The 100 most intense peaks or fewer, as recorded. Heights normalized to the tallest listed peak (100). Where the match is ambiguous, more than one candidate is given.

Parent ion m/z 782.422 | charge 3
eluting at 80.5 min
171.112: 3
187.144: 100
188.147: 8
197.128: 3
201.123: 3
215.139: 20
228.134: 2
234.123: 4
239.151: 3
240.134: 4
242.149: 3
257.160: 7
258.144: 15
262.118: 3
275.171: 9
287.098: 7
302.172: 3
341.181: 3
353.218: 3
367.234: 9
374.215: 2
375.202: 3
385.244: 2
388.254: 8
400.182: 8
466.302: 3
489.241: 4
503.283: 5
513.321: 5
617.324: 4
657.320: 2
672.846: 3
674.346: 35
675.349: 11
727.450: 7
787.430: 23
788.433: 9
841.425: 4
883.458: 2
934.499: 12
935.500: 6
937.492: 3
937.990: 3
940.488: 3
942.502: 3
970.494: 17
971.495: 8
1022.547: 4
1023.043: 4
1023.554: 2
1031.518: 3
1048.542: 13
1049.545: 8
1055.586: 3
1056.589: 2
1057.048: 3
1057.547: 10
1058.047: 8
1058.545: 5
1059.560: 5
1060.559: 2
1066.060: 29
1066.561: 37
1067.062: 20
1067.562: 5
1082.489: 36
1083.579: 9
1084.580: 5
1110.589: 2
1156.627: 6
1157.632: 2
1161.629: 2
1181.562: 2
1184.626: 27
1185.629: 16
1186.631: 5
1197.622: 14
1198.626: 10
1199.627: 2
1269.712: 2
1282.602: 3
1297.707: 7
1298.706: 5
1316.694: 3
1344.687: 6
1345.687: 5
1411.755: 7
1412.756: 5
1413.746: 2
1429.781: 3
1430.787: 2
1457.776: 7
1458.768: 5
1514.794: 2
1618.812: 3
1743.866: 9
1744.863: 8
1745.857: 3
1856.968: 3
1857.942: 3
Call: TISGLVRPSSGEINFLGNDIQK [0.99]
Modifications: none
Elemental formula: C102H169N29O34
Monoisotopic mass: 2344.2387 Da
Explained intensity: 73%
Taxon: Streptococcus mutans
Peaks accounted for: 171.112: internal GL; 187.144: a(2); 188.147: a(2) 13C; 197.128: b(2)-H2O; 201.123: internal IS; 215.139: b(2); 228.134: internal IN; 234.123: internal NF-CO; 242.149: internal IQ; 257.160: y(2)-H2O; 258.144: y(2)-NH3; 262.118: internal NF; 275.171: y(2); 287.098: internal GND; 302.172: b(3); 341.181: b(4)-H2O; 375.202: internal INF; 388.254: y(3); 400.182: internal LGND; 503.283: y(4); 617.324: y(5); 657.320: y(6)-NH3; 674.346: y(6); 675.349: y(6) 13C; 727.450: b(7); 787.430: y(7); 788.433: y(7) 13C; 934.499: y(8); 935.500: y(8) 13C; 937.492: y(17)++; 937.990: y(17)++ 13C; 970.494: b(19)-H2O++; 1022.547: y(19)++; 1023.043: y(19)++ 13C; 1031.518: y(9)-NH3; 1048.542: y(9); 1049.545: y(9) 13C; 1055.586: b(11); 1056.589: b(11) 13C; 1057.048: y(20)-H2O++; 1057.547: y(20)-NH3++; 1058.047: y(20)-NH3++ 13C; 1058.545: y(20)-NH3++ 13C2; 1066.060: y(20)++; 1066.561: y(20)++ 13C; 1067.062: y(20)++ 13C2; 1067.562: y(20)++ 13C3; 1156.627: a(12); 1157.632: a(12) 13C; 1161.629: y(10); 1184.626: b(12); 1185.629: b(12) 13C; 1186.631: b(12) 13C2; 1269.712: a(13); 1297.707: b(13); 1298.706: b(13) 13C; 1411.755: b(14); 1412.756: b(14) 13C; 1618.812: y(15)

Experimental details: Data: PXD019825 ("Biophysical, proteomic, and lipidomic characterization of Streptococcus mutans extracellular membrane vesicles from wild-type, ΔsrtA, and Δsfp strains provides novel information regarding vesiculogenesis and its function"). Derived from Streptococcus mutans serotype C. The sample: material: cytoplasmic membrane; medium: Terleckyj defined medium; genotype: wild type. Proteolysis was carried out with trypsin. Instrument | Q Exactive HF.